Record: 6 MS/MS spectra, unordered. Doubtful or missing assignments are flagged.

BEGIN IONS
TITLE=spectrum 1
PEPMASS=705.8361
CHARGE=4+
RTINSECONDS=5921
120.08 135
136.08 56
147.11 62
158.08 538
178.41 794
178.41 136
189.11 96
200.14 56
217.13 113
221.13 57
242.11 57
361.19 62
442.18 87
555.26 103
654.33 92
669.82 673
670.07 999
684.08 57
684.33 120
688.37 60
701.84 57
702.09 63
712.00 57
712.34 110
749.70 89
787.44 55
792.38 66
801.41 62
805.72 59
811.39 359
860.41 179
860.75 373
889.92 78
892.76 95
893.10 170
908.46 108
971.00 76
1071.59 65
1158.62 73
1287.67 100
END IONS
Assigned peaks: {"Imm-F": 120.08, "y1": 147.11, "y2-H2O": 200.14, "b3": 242.11, "internal NFV": 361.19, "y24(4+)": 669.82, "y24(4+) M+1": 670.07, "y25(4+)": 684.08, "y25(4+) M+1": 684.33, "y19(3+)": 712.00, "y19(3+) M+1": 712.34, "y20(3+)": 749.70, "y21(3+)": 792.38, "y22(3+)": 811.39, "y23(3+)": 860.41, "y23(3+) M+1": 860.75, "y24(3+)": 892.76, "y24(3+) M+1": 893.10}
Possible peptides:
1) SGPFGQIFRPDNFVFGQSGAGNNWAK + a sodium ion in place of a proton (+21.982 Da) (site open) (0.40)

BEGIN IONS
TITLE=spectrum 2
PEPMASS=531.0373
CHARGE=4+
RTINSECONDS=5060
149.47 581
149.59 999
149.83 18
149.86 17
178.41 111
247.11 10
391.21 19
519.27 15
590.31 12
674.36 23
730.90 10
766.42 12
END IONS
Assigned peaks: {"y3": 391.21, "y4": 519.27, "y5": 590.31, "b13(2+)": 674.36, "b14(2+)": 730.90, "b15(2+)": 766.42}
Possible peptides:
1) IPIFSAAGLPHNEIAAQICR (0.90)

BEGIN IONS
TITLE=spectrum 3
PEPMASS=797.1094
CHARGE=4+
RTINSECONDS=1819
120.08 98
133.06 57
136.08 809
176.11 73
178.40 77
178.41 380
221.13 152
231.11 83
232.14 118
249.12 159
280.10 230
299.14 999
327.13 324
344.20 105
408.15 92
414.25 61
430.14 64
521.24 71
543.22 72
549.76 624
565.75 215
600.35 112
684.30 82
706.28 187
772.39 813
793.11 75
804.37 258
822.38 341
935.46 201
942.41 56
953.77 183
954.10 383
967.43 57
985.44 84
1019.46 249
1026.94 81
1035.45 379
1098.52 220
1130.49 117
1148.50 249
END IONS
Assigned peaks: no assignments
Possible peptides: unknown

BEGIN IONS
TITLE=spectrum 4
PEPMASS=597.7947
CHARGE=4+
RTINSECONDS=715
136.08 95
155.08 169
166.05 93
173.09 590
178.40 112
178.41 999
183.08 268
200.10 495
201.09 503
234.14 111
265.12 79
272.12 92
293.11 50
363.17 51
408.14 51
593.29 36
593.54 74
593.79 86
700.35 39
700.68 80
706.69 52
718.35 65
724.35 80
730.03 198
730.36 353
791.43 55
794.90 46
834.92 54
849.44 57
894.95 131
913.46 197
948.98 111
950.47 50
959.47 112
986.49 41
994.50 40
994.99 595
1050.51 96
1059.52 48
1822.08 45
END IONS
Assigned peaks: {"Imm-Y": 136.08, "y3-NH3(2+)": 173.09, "b2-NH3": 183.08, "b2": 200.10, "y2": 234.14, "internal AEA": 272.12, "b3": 363.17, "internal YED": 408.14, "prec-H2O(4+)": 593.29, "prec-NH3(4+)": 593.54, "prec-NH3(4+) M+1": 593.79, "y19(3+)": 730.36, "y15(2+)": 834.92, "y17(2+)": 948.98}
Possible peptides:
1) AQYEDIAQ[Deamidated]KSKAEAESLYQSK (0.35)
2) AQYEDIAQKSKAEAESLYQ[Deamidated]SK (0.25)
The peaks do not settle the modification site.

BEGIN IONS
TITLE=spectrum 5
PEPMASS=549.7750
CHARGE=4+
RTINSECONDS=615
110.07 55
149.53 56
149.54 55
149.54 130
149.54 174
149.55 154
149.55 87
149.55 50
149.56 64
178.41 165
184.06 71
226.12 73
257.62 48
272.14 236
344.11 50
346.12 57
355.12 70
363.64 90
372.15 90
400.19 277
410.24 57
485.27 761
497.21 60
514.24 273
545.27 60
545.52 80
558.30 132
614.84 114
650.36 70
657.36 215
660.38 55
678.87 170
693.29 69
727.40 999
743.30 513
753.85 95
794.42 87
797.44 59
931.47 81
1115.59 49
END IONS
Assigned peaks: {"Imm-H": 110.07, "y2-NH3": 272.14, "prec-H2O(4+)": 545.27, "prec-NH3(4+)": 545.52, "y6": 794.42, "y7": 931.47}
Possible peptides:
1) Q[Deamidated]SFYSTRPPSIHKDYVNR (0.55)

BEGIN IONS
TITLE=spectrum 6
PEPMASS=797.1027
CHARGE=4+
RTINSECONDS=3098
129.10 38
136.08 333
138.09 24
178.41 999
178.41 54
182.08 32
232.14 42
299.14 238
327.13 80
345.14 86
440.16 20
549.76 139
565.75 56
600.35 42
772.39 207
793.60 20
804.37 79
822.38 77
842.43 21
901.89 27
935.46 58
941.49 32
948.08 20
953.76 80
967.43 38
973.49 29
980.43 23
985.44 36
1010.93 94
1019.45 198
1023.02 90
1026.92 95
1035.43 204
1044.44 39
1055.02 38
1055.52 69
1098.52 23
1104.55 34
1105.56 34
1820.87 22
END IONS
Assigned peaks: {"a2": 129.10, "y2": 232.14, "y9(2+)": 549.76, "y8-H2O": 967.43, "y8": 985.44, "b9": 1035.43, "y9": 1098.52}
Possible peptides:
1) GVVC[Carbamidomethyl]IDEFDKMSDM[Oxidation]DRTAIHEVMEQGR picked at isotope +1 (0.15)
2) GVVC[Carbamidomethyl]IDEFDKM[Oxidation]SDMDRTAIHEVMEQGR picked at isotope +1 (0.15)
3) LQMKDAGEYEC[Carbamidomethyl]HTPNTDEKYYGSYSAK (0.05)

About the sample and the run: The sample was taken from Homo sapiens. Cross-linking mass spectrometry was used to capture protein interactions within the DMXL1 complex, which relates to V-ATPase. DMXL1 tagged with mNeonGreen was affinity-purified from U2OS cells and the immune complexes were cross-linked on beads with DSSO. The sample: strain: U2OS; material: cells; genotype: DMXL1-mNeonGreen tagged; extract: anti-mNeonGreen immunoprecipitate, DSSO cross-linked peptides. The sample was digested using trypsin. Instrument: Orbitrap Fusion Lumos; fragmentation: HCD.